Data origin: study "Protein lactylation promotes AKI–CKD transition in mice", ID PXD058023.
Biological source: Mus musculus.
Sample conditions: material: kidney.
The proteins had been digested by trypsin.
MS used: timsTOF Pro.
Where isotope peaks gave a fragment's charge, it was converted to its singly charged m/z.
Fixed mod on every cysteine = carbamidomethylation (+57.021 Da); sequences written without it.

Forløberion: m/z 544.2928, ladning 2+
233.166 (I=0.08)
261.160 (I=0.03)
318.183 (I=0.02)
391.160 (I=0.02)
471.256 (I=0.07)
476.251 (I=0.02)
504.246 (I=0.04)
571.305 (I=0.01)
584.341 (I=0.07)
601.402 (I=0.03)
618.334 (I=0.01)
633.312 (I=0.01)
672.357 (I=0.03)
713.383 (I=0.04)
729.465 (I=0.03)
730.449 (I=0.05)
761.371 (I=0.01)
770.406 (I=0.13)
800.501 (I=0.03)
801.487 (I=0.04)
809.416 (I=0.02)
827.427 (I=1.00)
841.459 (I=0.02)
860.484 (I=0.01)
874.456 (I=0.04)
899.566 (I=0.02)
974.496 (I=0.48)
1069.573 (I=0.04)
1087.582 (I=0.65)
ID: IFGGEIK(hib)TH
ID confidence: 90%
Other candidates: n/a
Mods: hydroxyisobutyrylation on K7; Chemical formula: C50H78N12O15; Theoretical neutral mass: 1086.5710 Da; Error: +0.1 ppm; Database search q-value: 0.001; Peptide ends: one end was not made by the enzyme
Peaks accounted for: y7 827.43; precursor 1087.58; y8 974.50; y6 770.41; a2 233.17; y4 584.34; y3 471.26; y5 713.38; b5 504.25; b2 261.16; y7-18 809.42; b3 318.18; internal FGGE 391.16; a5 476.25